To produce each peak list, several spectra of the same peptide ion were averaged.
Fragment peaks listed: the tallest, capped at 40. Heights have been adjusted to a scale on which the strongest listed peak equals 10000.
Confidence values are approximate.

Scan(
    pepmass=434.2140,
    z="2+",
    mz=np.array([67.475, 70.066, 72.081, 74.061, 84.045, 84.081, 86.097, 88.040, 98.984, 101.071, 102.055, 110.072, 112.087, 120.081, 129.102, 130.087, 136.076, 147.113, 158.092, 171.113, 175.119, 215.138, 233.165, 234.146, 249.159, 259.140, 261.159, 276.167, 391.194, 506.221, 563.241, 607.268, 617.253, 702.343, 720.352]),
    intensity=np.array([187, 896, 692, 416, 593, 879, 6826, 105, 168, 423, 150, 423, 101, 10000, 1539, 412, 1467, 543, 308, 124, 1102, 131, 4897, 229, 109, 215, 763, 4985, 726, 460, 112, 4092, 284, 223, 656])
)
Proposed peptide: FLTDDTR (0.99)
Elemental formula: C37H58N10O14
Monoisotopic mass: 866.4134 Da
Share of listed intensity explained: 80%
Bonds covered: 6 of 6
Protein match: Uncharacterized protein YdjY (ydjY, P76220)
Position in protein: 67-73
Protein's organism: Escherichia coli
Explained peaks: 175.119 y1, 276.167 y2, 391.194 y3, 506.221 y4, 607.268 y5, 720.352 y6, 261.159 b2, 158.092 y1-NH3, 259.140 y2-NH3, 702.343 y6-H2O, 233.165 a2, 215.138 internal LT, 74.061 immonium T, 86.097 immonium L/I, 88.040 immonium D, 112.087 immonium R-NH3, 120.081 immonium F

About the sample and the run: This sample is of Escherichia coli origin. How were the ions fragmented? By HCD.